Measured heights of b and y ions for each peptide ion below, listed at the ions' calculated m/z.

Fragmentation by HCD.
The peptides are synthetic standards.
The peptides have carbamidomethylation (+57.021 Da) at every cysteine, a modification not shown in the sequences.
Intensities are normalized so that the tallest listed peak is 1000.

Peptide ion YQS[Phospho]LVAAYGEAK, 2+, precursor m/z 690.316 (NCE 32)
* 147.113 | 90 <y1>
* 218.150 | 160 <y2>
* 292.129 | 390 <b2>
* 347.193 | 50 <y3>
* 404.214 | 270 <y4>
* 459.128 | 90 <b3>
* 567.277 | 270 <y5>
* 638.314 | 360 <y6>
* 709.352 | 1000 <y7>
* 808.420 | 480 <y8>
* 921.504 | 180 <y9>
* 1088.502 | 170 <y10>

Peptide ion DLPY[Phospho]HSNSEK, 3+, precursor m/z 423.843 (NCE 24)
* 147.113 | 20 <y1>
* 229.118 | 50 <b2>
* 472.679 | 40 <y7(2+)>
* 521.206 | 1000 <y8(2+)>
* 564.262 | 10 <y5>
* 701.321 | 30 <y6>

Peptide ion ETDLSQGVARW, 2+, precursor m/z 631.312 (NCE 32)
* 205.097 | 100 <y1>
* 231.098 | 90 <b2>
* 346.124 | 200 <b3>
* 361.198 | 100 <y2>
* 432.235 | 210 <y3>
* 459.209 | 40 <b4>
* 531.304 | 110 <y4>
* 588.325 | 620 <y5>
* 716.384 | 430 <y6>
* 803.416 | 1000 <y7>
* 916.500 | 240 <y8>
* 1031.527 | 370 <y9>
* 1057.527 | 50 <b10>

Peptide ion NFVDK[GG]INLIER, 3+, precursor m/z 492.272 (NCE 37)
* 175.119 | 340 <y1>
* 262.119 | 170 <b2>
* 304.162 | 370 <y2>
* 361.187 | 90 <b3>
* 417.246 | 660 <y3>
* 476.214 | 10 <b4>
* 500.301 | 40 <y7(2+)>
* 530.330 | 480 <y4>
* 557.814 | 20 <y8(2+)>
* 644.373 | 1000 <y5>
* 718.352 | 10 <b5>
* 757.457 | 500 <y6>
* 999.595 | 50 <y7>
* 1114.621 | 70 <y8>

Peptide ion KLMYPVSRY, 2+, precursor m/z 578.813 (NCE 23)
* 242.186 | 182 <b2>
* 373.227 | 182 <b3>
* 536.290 | 364 <b4>
* 621.336 | 1000 <y5>
* 784.399 | 455 <y6>
* 915.439 | 909 <y7>
* 1028.523 | 636 <y8>

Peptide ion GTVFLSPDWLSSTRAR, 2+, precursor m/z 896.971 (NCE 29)
* 159.076 | 30 <b2>
* 175.119 | 190 <y1>
* 246.156 | 70 <y2>
* 258.145 | 150 <b3>
* 405.213 | 190 <b4>
* 488.770 | 1000 <y8(2+)>
* 518.297 | 80 <b5>
* 594.810 | 290 <y10(2+)>
* 605.329 | 110 <b6>
* 638.326 | 200 <y11(2+)>
* 677.369 | 80 <y6>
* 694.868 | 120 <y12(2+)>
* 768.402 | 190 <y13(2+)>
* 790.453 | 30 <y7>
* 817.409 | 110 <b8>
* 817.936 | 110 <y14(2+)>
* 976.532 | 630 <y8>
* 1003.488 | 30 <b9>
* 1188.612 | 270 <y10>
* 1275.644 | 190 <y11>
* 1388.728 | 80 <y12>
* 1547.785 | 40 <b14>
* 1618.822 | 110 <b15>

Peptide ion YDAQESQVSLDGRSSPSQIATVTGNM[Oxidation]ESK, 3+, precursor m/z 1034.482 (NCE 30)
* 234.145 | 155 <y2>
* 279.098 | 876 <b2>
* 350.135 | 361 <b3>
* 478.193 | 340 <b4>
* 510.223 | 82 <y4>
* 607.236 | 278 <b5>
* 624.266 | 52 <y5>
* 681.287 | 340 <y6>
* 694.268 | 82 <b6>
* 782.335 | 876 <y7>
* 822.326 | 72 <b7>
* 881.403 | 351 <y8>
* 921.395 | 206 <b8>
* 933.455 | 557 <y18(2+)>
* 982.451 | 495 <y9>
* 990.968 | 309 <y19(2+)>
* 1047.510 | 186 <y20(2+)>
* 1053.488 | 670 <y10>
* 1091.026 | 1000 <y21(2+)>
* 1140.560 | 526 <y22(2+)>
* 1166.572 | 175 <y11>
* 1204.590 | 155 <y23(2+)>
* 1239.591 | 82 <b24(2+)>
* 1248.106 | 557 <y24(2+)>
* 1312.627 | 330 <y25(2+)>

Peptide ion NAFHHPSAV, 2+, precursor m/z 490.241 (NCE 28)
* 118.086 | 230 <y1>
* 186.087 | 620 <b2>
* 189.123 | 280 <y2>
* 276.155 | 90 <y3>
* 304.140 | 50 <b5(2+)>
* 324.167 | 50 <y6(2+)>
* 333.156 | 310 <b3>
* 352.667 | 40 <b6(2+)>
* 373.208 | 990 <y4>
* 396.183 | 940 <b7(2+)>
* 397.701 | 380 <y7(2+)>
* 431.701 | 680 <b8(2+)>
* 433.219 | 400 <y8(2+)>
* 470.215 | 300 <b4>
* 510.267 | 350 <y5>
* 607.274 | 1000 <b5>
* 647.326 | 580 <y6>
* 704.326 | 50 <b6>
* 791.358 | 150 <b7>
* 794.394 | 970 <y7>
* 862.395 | 160 <b8>
* 865.432 | 100 <y8>

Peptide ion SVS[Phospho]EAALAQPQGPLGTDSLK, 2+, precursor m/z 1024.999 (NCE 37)
* 147.113 | 80 <y1>
* 187.108 | 90 <b2>
* 347.229 | 80 <y3>
* 354.106 | 40 <b3>
* 462.256 | 80 <y4>
* 554.186 | 100 <b5>
* 563.304 | 70 <y5>
* 620.325 | 260 <y6>
* 830.462 | 200 <y8>
* 887.483 | 470 <y9>
* 1015.542 | 40 <y10>
* 1112.595 | 1000 <y11>
* 1311.690 | 140 <y13>
* 1424.774 | 80 <y14>
* 1495.812 | 50 <y15>

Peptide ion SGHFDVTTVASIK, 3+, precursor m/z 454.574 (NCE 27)
* 145.061 | 10 <b2>
* 147.113 | 200 <y1>
* 259.171 | 90 <y5(2+)>
* 260.197 | 110 <y2>
* 272.611 | 100 <b5(2+)>
* 282.120 | 140 <b3>
* 309.695 | 60 <y6(2+)>
* 322.145 | 30 <b6(2+)>
* 347.229 | 210 <y3>
* 360.219 | 40 <y7(2+)>
* 372.669 | 220 <b7(2+)>
* 418.266 | 910 <y4>
* 423.193 | 30 <b8(2+)>
* 429.188 | 70 <b4>
* 517.334 | 720 <y5>
* 544.215 | 580 <b5>
* 618.382 | 1000 <y6>
* 643.283 | 680 <b6>
* 719.430 | 260 <y7>
* 744.331 | 130 <b7>
* 845.379 | 80 <b8>

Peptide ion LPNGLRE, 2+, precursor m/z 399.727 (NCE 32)
* 148.060 | 10 <y1>
* 211.144 | 40 <b2>
* 304.162 | 40 <y2>
* 343.185 | 690 <y6(2+)>
* 382.208 | 10 <b4>
* 417.246 | 30 <y3>
* 474.267 | 380 <y4>
* 588.310 | 1000 <y5>
* 685.363 | 540 <y6>

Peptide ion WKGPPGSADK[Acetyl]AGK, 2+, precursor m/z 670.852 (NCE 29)
* 147.113 | 30 <y1>
* 204.134 | 40 <y2>
* 275.171 | 20 <y3>
* 315.182 | 230 <b2>
* 372.203 | 80 <b3>
* 445.277 | 60 <y4>
* 485.254 | 140 <y10(2+)>
* 513.764 | 30 <y11(2+)>
* 560.304 | 20 <y5>
* 577.812 | 230 <y12(2+)>
* 718.373 | 10 <y7>
* 775.394 | 30 <y8>
* 872.447 | 150 <y9>
* 896.426 | 30 <b9>
* 969.500 | 230 <y10>
* 1026.521 | 1000 <y11>
* 1066.532 | 10 <b10>
* 1137.569 | 30 <b11>

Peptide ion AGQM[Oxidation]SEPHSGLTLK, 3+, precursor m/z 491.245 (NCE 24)
* 129.066 | 170 <b2>
* 147.113 | 85 <y1>
* 257.124 | 149 <b3>
* 378.224 | 64 <y7(2+)>
* 404.160 | 85 <b4>
* 426.751 | 915 <y8(2+)>
* 427.677 | 43 <b8(2+)>
* 531.350 | 43 <y5>
* 534.788 | 426 <y10(2+)>
* 606.769 | 21 <b12(2+)>
* 608.306 | 1000 <y11(2+)>
* 618.382 | 149 <y6>
* 620.234 | 64 <b6>
* 672.335 | 170 <y12(2+)>
* 700.846 | 404 <y13(2+)>
* 755.441 | 21 <y7>
* 852.494 | 128 <y8>